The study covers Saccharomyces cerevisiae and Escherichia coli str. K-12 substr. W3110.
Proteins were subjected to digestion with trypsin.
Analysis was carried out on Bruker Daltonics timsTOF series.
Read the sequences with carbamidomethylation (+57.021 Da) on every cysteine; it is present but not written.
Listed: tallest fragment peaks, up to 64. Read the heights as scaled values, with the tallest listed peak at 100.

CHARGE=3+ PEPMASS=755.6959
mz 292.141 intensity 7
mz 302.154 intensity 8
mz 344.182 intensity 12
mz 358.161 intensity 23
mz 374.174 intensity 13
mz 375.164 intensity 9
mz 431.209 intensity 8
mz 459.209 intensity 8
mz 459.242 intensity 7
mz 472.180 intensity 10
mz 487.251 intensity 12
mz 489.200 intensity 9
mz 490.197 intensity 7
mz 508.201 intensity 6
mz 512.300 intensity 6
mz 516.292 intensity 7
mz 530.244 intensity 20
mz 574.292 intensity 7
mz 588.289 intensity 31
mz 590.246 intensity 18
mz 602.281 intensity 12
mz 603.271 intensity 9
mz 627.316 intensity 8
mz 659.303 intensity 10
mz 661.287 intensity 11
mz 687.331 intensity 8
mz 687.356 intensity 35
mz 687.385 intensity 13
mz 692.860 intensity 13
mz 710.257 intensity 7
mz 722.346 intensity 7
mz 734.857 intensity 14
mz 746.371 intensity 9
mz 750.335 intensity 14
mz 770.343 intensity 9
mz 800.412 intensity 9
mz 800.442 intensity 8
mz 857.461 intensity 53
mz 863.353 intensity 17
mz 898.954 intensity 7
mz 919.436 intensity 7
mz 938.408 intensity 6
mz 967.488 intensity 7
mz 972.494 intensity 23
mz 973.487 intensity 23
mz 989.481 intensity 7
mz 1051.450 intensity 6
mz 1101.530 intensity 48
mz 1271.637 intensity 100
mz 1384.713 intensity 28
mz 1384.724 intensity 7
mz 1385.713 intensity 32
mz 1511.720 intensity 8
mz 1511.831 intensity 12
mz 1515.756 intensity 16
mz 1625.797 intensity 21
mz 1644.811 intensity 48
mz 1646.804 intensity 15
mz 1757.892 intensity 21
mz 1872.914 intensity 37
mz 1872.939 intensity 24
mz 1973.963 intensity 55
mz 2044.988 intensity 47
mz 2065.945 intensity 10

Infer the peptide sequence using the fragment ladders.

Neutral mass 2264.066 Da (precursor m/z 755.6959, 3+).

The y-ion series, read from the C-terminus, with a start of 19.018 (water plus a proton):
y? 459.242: +440.224 = an unassigned stretch
y? 588.289: +129.047 = E
y? 687.356: +99.067 = V
y? 800.442: +113.086 = L/I
y? 857.461: +57.019 = G
y? 972.494: +115.033 = D
y? 1101.530: +129.036 = E
y? 1271.637: +170.107 = a gap that may be A + V, or G + L/I (this step gives no order)
y? 1384.724: +113.087 = L/I
y? 1515.756: +131.032 = M
y? 1644.811: +129.055 = E
y? 1757.892: +113.081 = L/I
y? 1872.914: +115.022 = D
y? 1973.963: +101.049 = T
y? 2044.988: +71.025 = A
Going from the last y ion to the whole peptide (MH+): 220.09 = a gap that may be G + Y (this step gives no order)

The b ions, taken from the N-terminus, build up from a proton (1.007):
b? 508.201: +507.194 = an unassigned stretch
b? 750.335: +242.134 = a gap that may be E + L/I, or K + N (this step gives no order)

These steps get as far as {220.09}ATDLEML{170.107}EDGLVE{440.224}, leaving the gaps open. L = Leu or Ile.

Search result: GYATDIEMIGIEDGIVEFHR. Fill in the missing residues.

- GY: calculated 220.085, observed 220.09
- GI: calculated 170.106, observed 170.107
- FHR: calculated 440.228, observed 440.224
Whole peptide: calculated 2264.078 Da, measured 2264.066.

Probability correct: 0.99
Assignments: 1271.637 = y11, 1973.963 = y17, 857.461 = y7, 1644.811 = y14, 1101.530 = y9, 2044.988 = y18, 1872.914 = y16, 687.356 = y5, 588.289 = y4, 358.161 = internal DIE, 972.494 = y8, 1757.892 = y15, 863.353 = b8-H2O, 1515.756 = y13, 750.335 = b7, 692.860 = y12(2+), 374.174 = internal IEM, 344.182 = y5(2+), 489.200 = internal DIEM, 603.271 = b6-H2O, 375.164 = b4-H2O, 459.209 = internal TDIE, 302.154 = internal MIG, 800.442 = y6, 627.316 = y11-H2O(2+), 490.197 = b5-H2O, 459.242 = y3, 1384.724 = y12, 508.201 = b5